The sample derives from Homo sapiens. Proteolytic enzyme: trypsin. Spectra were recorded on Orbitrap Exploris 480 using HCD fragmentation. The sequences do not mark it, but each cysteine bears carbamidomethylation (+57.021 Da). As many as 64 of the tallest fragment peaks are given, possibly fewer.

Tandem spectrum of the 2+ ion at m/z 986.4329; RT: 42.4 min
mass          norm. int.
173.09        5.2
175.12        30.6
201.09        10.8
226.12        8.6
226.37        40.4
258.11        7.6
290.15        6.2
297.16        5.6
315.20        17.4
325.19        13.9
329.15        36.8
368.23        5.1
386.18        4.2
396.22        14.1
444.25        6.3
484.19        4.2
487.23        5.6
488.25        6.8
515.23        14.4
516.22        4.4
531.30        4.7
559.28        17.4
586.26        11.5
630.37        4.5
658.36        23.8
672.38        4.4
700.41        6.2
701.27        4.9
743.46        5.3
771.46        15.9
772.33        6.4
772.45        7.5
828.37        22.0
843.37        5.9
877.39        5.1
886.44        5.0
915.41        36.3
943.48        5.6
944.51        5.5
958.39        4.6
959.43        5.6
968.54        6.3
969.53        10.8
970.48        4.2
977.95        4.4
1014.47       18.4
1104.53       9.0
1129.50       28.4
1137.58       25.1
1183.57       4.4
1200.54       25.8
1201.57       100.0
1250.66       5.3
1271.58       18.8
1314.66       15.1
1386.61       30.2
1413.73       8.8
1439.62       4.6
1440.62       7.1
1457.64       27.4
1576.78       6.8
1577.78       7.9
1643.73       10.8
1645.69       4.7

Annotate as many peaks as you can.
y3+ = 315.20 | y4+ = 444.25 | y8+ = 828.37 | y9+ = 915.41 | y10+ = 1014.47 | y11+ = 1129.50 | y12+ = 1200.54 | y13+ = 1271.58 | y14+ = 1386.61 | y15+ = 1457.64 | y16+ = 1643.73 | b2+ = 201.09 | b3+ = 329.15 | b4+ = 515.23 | b5+ = 586.26 | b7+ = 772.33 | b8+ = 843.37 | b9+ = 958.39 | y15-NH3+ = 1440.62 | y17-H2O++ = 877.39 | a2+ = 173.09 | a4+ = 487.23 | int(EQ) = 258.11

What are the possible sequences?
AEQWADAADVSGPDDEPAK (99%)

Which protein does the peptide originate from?
Signal-induced proliferation-associated 1-like protein 2 (SIPA1L2, Q9P2F8), residues 1294 to 1312.

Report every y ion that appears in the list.
y3, y4, y8, y9, y10, y11, y12, y13, y14, y15 and y16.

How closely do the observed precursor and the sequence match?
The calculated value is m/z 986.4320, and the resulting error is +0.9 ppm.